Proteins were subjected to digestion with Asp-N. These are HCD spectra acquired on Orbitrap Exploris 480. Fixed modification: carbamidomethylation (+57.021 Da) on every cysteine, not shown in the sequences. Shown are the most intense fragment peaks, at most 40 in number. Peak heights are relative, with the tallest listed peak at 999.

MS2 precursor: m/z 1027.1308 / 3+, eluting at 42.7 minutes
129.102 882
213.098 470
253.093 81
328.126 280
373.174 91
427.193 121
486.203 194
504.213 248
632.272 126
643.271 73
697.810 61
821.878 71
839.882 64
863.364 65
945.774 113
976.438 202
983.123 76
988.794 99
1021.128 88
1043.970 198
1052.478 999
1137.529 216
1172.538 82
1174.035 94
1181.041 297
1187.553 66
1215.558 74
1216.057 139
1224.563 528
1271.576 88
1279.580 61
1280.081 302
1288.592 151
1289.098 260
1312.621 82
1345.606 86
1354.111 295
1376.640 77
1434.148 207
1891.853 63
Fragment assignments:
213.10  y2
328.13  y3
427.19  y4
643.27  y6
1052.48  y19^2
1137.53  y21^2
1181.04  y22^2
1224.56  y23^2
1288.59  y24^2
1354.11  y25^2
945.77  y26^3
988.79  y27^3
373.17  b3
504.21  b4
632.27  b5
863.36  b8
976.44  b9
1376.64  b25^2
1434.15  b26^2
1043.97  y19-17^2
1172.54  y22-17^2
1215.56  y23-18^2
1216.06  y23-17^2
1279.58  y24-18^2
1280.08  y24-17^2
1345.61  y25-17^2
486.20  b4-18
1021.13  parent-18^3
253.09  DH internal
1289.10  y24^2 iso1
Putative IDs: {"DEKMQSSGIPNGGHIRQESQEQSEVDHG": "high"}
Modifications: none
Calculated monoisotopic mass: 3078.3697 Da
Mass error: +0.3 ppm
Explained intensity: 80%
Bonds covered: 13 of 27
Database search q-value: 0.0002
Neutral mass: 3078.371 Da
Residues whose order the peaks leave open: P10-Q22, S23-E24, H27-G28